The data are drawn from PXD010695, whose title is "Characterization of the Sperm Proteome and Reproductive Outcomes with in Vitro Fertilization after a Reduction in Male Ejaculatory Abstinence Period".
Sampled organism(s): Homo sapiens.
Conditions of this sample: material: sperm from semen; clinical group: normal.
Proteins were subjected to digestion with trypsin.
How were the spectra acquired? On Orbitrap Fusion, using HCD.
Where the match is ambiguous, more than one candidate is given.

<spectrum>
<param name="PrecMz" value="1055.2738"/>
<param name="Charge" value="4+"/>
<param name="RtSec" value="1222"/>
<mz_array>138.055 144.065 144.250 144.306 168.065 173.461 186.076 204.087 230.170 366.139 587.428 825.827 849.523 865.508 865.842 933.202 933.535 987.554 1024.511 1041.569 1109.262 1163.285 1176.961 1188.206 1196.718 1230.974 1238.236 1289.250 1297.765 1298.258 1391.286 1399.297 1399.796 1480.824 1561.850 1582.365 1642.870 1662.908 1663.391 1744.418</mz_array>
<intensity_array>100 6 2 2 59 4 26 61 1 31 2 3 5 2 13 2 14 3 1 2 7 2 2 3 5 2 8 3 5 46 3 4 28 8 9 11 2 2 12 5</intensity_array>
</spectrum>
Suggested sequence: unassigned
Precursor neutral mass: 4217.066 Da